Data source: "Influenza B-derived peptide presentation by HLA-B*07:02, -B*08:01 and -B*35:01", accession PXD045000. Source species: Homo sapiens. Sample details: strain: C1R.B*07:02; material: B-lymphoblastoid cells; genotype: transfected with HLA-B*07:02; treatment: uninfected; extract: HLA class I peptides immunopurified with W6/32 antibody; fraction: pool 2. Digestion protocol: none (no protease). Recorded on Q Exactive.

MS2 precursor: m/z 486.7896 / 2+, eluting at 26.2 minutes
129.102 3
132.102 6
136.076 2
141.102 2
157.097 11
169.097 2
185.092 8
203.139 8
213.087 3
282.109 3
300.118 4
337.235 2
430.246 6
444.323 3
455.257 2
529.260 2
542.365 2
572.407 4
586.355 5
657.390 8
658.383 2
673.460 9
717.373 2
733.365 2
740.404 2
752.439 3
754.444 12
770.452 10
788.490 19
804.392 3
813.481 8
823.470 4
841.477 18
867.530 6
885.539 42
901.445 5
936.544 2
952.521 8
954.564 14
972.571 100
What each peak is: 132.102 is y1 +L; 203.139 is y2 +A; 444.323 is y4 +KI; 572.407 is y5 +K; 673.460 is y6 +T; 337.235 is y6++; 788.490 is y7 +D; 885.539 is y8 +P; 185.092 is b2 +SP; 300.118 is b3 +D; 529.260 is b5 +TK; 841.477 is b8 +KIA; 867.530 is y8-H2O; 282.109 is b3-H2O; 752.439 is b7-H2O; 823.470 is b8-H2O; 157.097 is a2; 813.481 is a8; 972.571 is prec; 213.087 is int. PD
Proposed peptides: {"SPDTKKIAL": "confident"}
Modified residues: none; Intensity explained: 73%; Cleavages seen: 7 of 8; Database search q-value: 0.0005